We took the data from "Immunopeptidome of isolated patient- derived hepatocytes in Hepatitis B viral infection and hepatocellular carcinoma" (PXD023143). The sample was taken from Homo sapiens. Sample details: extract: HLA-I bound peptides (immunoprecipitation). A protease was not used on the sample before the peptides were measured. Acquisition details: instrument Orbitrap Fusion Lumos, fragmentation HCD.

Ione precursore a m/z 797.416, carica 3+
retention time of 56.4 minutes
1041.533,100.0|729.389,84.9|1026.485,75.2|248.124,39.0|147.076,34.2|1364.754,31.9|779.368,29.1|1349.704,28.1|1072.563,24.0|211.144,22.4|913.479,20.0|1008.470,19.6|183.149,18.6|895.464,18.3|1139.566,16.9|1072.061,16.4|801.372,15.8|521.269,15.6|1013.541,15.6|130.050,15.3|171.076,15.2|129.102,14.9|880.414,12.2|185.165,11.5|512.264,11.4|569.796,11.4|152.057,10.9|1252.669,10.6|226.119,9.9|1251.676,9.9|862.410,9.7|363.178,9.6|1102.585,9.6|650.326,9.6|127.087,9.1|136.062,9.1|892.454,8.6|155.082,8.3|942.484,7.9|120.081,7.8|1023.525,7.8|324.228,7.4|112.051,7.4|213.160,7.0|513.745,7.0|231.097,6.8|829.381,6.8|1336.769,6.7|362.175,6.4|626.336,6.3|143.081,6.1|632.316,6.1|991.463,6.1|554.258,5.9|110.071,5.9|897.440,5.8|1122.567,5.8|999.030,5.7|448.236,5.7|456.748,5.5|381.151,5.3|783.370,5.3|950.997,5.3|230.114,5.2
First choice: VLTRSGDPSQPLLPQHSSLETQ, 0.99
Mods: none
Molecular formula: C102H168N30O36
Intensity explained: 78%
Protein: Band 3 anion transport protein (SLC4A1, P02730)
Residues: 177-198
Organism: Homo sapiens
Observed mass: 2389.226 Da
Order not shown by the fragments: V1-L2, T3-D7, P8-S9, P14-Q15, H16-S18, L19-E20
Ion assignments:
1041.53,b10
729.39,b7
1026.49,y9
248.12,y2
147.08,y1
1364.75,b13
1349.70,y12
1072.56,b20^2+i
211.14,int. PL
913.48,b9
1008.47,y9-18
183.15,int. PL-28
895.46,b9-18
1139.57,y10
1072.06,b20^2
801.37,y7
521.27,b10^2
1013.54,a10
130.05,y1-17
185.17,a2
512.26,b10-18^2
569.80,b11^2
1252.67,b12+i
226.12,int. QP
1251.68,b12
363.18,int. PQH
650.33,int. PQHSSL
942.48,b18-17^2
1023.53,b10-18
324.23,int. PLL
213.16,b2
513.75,y9^2
231.10,y2-17
626.34,b12^2
110.07,Imm-H
999.03,b19-17^2
448.24,b9-18^2
783.37,y7-18
951.00,b18^2
230.11,y2-18